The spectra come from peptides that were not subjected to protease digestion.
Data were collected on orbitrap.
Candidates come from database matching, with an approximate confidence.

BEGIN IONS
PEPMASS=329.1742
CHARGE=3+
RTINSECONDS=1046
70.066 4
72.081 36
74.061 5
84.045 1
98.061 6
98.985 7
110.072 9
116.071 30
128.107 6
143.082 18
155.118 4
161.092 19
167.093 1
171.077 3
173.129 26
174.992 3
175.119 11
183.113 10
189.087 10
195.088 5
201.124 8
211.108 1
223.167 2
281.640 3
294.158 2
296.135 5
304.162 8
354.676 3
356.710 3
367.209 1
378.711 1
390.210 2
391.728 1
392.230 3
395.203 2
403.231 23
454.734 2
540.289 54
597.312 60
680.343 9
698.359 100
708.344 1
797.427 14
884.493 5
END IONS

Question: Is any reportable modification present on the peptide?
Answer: No.

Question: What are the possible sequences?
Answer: {"STVTGHVER": "firm"}

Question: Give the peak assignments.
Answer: 698.359 y6; 597.312 y5; 540.289 y4; 72.081 immonium V; 173.129 int. TV-CO; 403.231 y3; 161.092 a2; 797.427 y7; 175.119 y1; 189.087 b2; 183.113 int. TV-H2O; 680.343 y6-H2O; 110.072 immonium H; 304.162 y2; 201.124 int. TV; 74.061 immonium T; 195.088 int. GH; 296.135 int. TGH; 171.077 b2-H2O; 395.203 int. VTGH; 294.158 int. GHV; 390.210 y7-H2O++; 84.045 immonium E-H2O; 167.093 int. GH-CO

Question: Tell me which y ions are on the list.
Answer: y1, y2, y3, y4, y5, y6 and y7.

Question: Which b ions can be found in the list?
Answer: b2.

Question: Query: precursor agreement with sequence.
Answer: The calculated m/z is 329.1736, so the error is +1.9 ppm.

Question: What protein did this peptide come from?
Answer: Enhancer of mRNA-decapping protein 4 (EDC4, Q6P2E9), residues 984 to 992.